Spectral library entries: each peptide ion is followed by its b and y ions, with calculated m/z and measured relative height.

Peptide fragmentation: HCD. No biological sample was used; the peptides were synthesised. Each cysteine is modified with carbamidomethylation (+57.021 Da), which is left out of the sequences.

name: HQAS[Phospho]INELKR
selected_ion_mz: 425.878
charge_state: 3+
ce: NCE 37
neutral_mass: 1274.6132
mz: [175.119,208.653,266.125,303.214,330.195,416.298,545.341,659.383,772.468]
height: [100.00,7.00,62.01,45.00,5.00,56.98,52.00,47.00,4.00]
ion: ["y1","y3 2+","b2","y2","y5 2+","y3","y4","y5","y6"]

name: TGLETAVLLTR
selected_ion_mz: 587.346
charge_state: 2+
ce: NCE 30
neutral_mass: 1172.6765
mz: [159.076,175.119,272.160,276.167,389.251,401.203,502.251,502.335,573.288,601.403,672.440,773.488,902.531,1015.615,1072.636]
height: [18.01,8.00,31.01,12.00,18.99,14.00,3.00,37.99,5.00,50.00,54.00,100.00,81.01,7.00,5.00]
ion: ["b2","y1","b3","y2","y3","b4","b5","y4","b6","y5","y6","y7","y8","y9","y10"]

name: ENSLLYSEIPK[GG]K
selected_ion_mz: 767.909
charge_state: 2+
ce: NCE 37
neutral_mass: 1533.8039
mz: [147.113,244.093,331.125,389.251,444.209,486.303,599.388,728.430,815.462,978.525,1091.609]
height: [3.00,8.00,13.00,10.00,3.00,100.00,8.00,2.00,8.00,9.00,4.00]
ion: ["y1","b2","b3","y2","b4","y3","y4","y5","y6","y7","y8"]

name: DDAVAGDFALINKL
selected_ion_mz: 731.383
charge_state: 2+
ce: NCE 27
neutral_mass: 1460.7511
mz: [231.061,260.197,302.098,374.240,401.167,472.204,487.324,529.225,580.837,600.408,644.252,671.445,791.321,818.513,862.358,933.540,975.442,990.562,1061.599,1088.526,1160.667,1231.704]
height: [21.00,10.00,100.00,30.00,36.01,12.00,18.99,2.00,2.00,10.00,2.00,6.00,3.00,7.00,8.00,6.00,7.00,39.99,74.02,3.00,9.00,1.00]
ion: ["b2","y2","b3","y3","b4","b5","y4","b6","y11 2+","y5","b7","y6","b8","y7","b9","y8","b10","y9","y10","b11","y11","y12"]

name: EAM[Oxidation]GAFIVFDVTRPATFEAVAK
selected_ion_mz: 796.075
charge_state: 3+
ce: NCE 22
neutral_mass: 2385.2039
mz: [776.412,825.946,882.488,956.022,991.541,1020.052,1093.569]
height: [37.50,75.00,75.00,100.00,12.50,50.00,12.50]
ion: ["y14 2+","y15 2+","y16 2+","y17 2+","y18 2+","y19 2+","y20 2+"]